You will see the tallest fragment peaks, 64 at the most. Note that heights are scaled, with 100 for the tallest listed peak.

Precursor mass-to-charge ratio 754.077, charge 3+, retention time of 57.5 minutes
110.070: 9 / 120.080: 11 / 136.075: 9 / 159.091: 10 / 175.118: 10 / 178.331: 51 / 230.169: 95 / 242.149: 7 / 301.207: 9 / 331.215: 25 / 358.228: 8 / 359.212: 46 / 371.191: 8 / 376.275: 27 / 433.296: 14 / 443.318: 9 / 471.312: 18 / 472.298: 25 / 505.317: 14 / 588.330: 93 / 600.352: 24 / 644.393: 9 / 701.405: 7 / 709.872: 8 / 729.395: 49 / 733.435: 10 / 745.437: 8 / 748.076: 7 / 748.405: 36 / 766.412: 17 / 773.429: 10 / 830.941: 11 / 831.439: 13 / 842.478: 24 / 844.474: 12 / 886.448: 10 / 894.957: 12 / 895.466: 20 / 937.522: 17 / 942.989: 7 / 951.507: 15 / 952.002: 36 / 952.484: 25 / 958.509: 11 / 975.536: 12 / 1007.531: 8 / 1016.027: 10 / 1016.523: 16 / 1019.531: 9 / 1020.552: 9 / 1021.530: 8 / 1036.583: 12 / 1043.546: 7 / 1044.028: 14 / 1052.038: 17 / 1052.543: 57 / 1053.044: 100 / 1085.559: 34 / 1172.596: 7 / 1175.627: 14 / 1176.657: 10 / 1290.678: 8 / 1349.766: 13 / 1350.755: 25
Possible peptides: {"[+229.1629]-ELQELQDSLNAEREK[+229.1629]": "99%"}
Modifications: a TMT 6/10/11-plex tag on the N-terminus and a TMT 6/10/11-plex tag on K15 | Formula: C90[13C]8H164N24[15N]2O34 | Backbone bonds with an ion: 12 of 14 | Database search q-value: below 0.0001 | From protein: Nucleoprotein TPR (TPR, P12270) | Protein positions: 1234-1248 | Taxon: Homo sapiens | Precursor neutral mass: 2259.209 Da | Order not fixed by the main ion series: N10-E12
Assignments:
m/z 230.17: whole tag
m/z 242.15: internal LQ
m/z 331.22: y3²⁺
m/z 359.21: b1
m/z 371.19: internal LQE
m/z 376.28: y1
m/z 472.30: b2
m/z 505.32: y2
m/z 588.33: y8²⁺
m/z 600.35: b3
m/z 644.39: y3-NH3
m/z 701.41: a4
m/z 709.87: y10²⁺
m/z 729.40: b4
m/z 748.08: parent-H2O³⁺
m/z 748.41: parent-NH3³⁺
m/z 766.41: y11²⁺
m/z 773.43: y4-NH3
m/z 830.94: y12²⁺
m/z 831.44: y12²⁺ 13C
m/z 842.48: b5
m/z 844.47: y5-NH3
m/z 886.45: y13-NH3²⁺
m/z 894.96: y13²⁺
m/z 895.47: y13²⁺ 13C
m/z 951.51: y14²⁺
m/z 958.51: y6-NH3
m/z 975.54: y6
m/z 1085.56: b7
m/z 1172.60: b8
m/z 1290.68: y9

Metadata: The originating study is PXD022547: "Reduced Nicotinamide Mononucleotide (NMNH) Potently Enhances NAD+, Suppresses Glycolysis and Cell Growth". Organism of origin: Homo sapiens. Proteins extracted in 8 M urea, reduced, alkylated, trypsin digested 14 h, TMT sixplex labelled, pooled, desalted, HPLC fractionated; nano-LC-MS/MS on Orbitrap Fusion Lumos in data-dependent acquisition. Recorded for this sample: material: cultured cells. Proteolytic enzyme: trypsin. Instrument: Orbitrap Fusion Lumos, HCD.